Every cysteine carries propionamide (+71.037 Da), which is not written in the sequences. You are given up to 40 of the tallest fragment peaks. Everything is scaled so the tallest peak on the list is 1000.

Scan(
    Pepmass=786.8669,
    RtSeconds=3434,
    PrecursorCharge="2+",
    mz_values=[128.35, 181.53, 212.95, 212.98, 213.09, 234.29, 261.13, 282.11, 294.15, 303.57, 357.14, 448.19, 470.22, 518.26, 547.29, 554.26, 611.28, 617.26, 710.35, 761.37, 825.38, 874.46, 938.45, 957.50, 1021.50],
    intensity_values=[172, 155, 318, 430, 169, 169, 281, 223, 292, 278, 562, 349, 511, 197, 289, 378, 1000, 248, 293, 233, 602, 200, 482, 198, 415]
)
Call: ETSGLM(ox)LDVGPYM(ox)K - 90%
Mods: oxidation on M6 and oxidation on M13
Chemical formula: C67H109N15O24S2
Calculated monoisotopic mass: 1571.7211 Da
Mass error: -1.2 ppm
Share of listed intensity explained: 64%
Bond coverage: 6 of 13
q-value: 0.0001
Protein match: Phospholysine phosphohistidine inorganic pyrophosphate phosphatase (LHPP, Q0VD18)
Precursor neutral mass: 1571.719 Da
Residues the ladder does not order: E1-M6, P11-Y12, M13-K14
Peak identities:
213.09	b2-H2O
261.13	internal-LM(ox)
294.15	y2
357.14	b4-H2O
470.22	b5-H2O
554.26	y4
611.28	y5
617.26	b6-H2O
710.35	y6
825.38	y7
874.46	y8-CH4SO
938.45	y8
1021.50	y9-CH4SO

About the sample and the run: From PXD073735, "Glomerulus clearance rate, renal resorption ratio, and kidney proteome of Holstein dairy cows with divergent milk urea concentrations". Source organism: Bos taurus. The sample: strain: German Holstein; material: kidney cortex and medulla; medium: total mixed ration, 15% crude protein. Digestion was done with trypsin. The measurements were made on Q Exactive HF.